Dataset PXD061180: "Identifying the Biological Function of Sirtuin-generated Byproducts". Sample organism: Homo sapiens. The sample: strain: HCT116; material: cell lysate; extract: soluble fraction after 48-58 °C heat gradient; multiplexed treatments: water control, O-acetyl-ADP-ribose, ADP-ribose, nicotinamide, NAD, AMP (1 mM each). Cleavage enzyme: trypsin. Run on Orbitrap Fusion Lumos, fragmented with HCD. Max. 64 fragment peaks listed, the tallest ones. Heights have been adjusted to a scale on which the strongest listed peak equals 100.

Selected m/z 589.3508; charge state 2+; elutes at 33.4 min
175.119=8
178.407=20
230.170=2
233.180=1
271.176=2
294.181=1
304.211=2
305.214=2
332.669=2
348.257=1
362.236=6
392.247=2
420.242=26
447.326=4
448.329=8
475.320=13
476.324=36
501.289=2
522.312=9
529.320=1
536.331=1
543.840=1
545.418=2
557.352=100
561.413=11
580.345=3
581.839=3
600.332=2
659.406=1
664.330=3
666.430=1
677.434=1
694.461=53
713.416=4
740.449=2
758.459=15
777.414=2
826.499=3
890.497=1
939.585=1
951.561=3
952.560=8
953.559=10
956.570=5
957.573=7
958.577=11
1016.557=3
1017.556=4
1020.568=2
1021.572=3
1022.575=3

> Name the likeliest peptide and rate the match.
1. (tmtpro)-DPM(ox)LILR	very strong, 99%

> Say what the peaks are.
- y(1), 175.119
- y(6), 758.459
- b(1), 420.242
- b(3), 664.330
- b(4), 777.414
- b(5), 890.497
- y(2)-NH3, 271.176
- y(6)-CH4SO, 694.461
- b(3)-CH4SO, 600.332
- b(4)-CH4SO, 713.416
- b(5)-CH4SO, 826.499
- b(6)-CH4SO, 939.585
- a(1), 392.247
- precursor-CH4SO++, 557.352
- precursor-H2O++, 580.345
- whole tag, 305.214

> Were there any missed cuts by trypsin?
No site was missed.